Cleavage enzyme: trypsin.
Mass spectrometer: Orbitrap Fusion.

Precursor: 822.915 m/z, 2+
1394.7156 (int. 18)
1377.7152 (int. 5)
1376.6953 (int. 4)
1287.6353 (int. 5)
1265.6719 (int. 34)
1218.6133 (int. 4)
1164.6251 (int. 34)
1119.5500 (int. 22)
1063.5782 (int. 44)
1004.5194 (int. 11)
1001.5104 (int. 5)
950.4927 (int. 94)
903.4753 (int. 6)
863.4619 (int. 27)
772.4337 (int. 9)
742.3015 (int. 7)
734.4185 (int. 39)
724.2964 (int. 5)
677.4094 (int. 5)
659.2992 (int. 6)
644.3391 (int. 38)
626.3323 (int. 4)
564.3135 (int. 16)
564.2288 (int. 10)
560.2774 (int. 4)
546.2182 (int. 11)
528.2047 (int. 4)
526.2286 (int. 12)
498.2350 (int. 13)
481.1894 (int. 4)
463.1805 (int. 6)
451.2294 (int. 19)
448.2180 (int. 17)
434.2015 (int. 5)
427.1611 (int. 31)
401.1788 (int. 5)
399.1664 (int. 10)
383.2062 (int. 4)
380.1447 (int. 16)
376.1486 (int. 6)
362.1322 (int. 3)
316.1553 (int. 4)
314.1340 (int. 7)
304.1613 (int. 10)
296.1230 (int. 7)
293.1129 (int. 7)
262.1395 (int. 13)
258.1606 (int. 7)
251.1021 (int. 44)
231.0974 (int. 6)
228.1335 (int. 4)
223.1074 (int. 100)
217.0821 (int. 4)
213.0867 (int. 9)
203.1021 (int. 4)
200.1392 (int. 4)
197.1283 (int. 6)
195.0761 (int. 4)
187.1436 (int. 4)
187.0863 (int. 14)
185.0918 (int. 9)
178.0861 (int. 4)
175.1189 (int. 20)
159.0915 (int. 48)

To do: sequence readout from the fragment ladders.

A neutral mass of 1643.815 Da follows from the precursor at m/z 822.915 with charge 2+.

y ions, from the C-terminus, starting at water plus a proton (19.018):
y1 175.1189: +156.1011 = R
y2 304.1613: +129.0424 = E
y3 451.2294: +147.0681 = F
y4 564.3135: +113.0841 = L/I
y6 734.4185: +170.1050 = tentatively A + V, or G + L/I, order unknown
y7 863.4619: +129.0434 = E
y8 950.4927: +87.0308 = S
y9 1063.5782: +113.0855 = L/I
y10 1164.6251: +101.0469 = T
y11 1265.6719: +101.0468 = T
y12 1394.7156: +129.0437 = E
MH+ - last y ion: 250.11 = tentatively S + Y, order unknown

b series, N-terminal end first, starting from the mass of a proton (1.007):
b2 251.1021: +250.0948 = tentatively S + Y, order unknown
b3 380.1447: +129.0426 = E
b4 481.1894: +101.0447 = T

Putting the steps together: {250.0948}ETTLSE{170.1050}LFER. This is not a full sequence. Leu and Ile weigh the same, so both are written L.

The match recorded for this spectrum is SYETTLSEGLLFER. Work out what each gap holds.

SY weighs 250.095, for the gap of 250.0948.
GL weighs 170.106, for the gap of 170.1050.
The peptide's calculated mass is 1643.804 Da.

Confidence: good, 90%
What each peak is: 175.1189 (y(1)), 185.0918 (int TT-H2O), 203.1021 (int TT), 213.0867 (int ET-H2O), 217.0821 (int SE), 223.1074 (a(2)), 231.0974 (int ET), 251.1021 (b(2)), 293.1129 (int YE), 304.1613 (y(2)), 362.1322 (b(3)-H2O), 380.1447 (b(3)), 434.2015 (y(3)-NH3), 451.2294 (y(3)), 463.1805 (b(4)-H2O), 481.1894 (b(4)), 564.2288 (b(5)-H2O), 564.3135 (y(4)), 734.4185 (y(6)), 863.4619 (y(7)), 950.4927 (y(8)), 1063.5782 (y(9)), 1164.6251 (y(10)), 1265.6719 (y(11)), 1376.6953 (y(12)-H2O), 1394.7156 (y(12))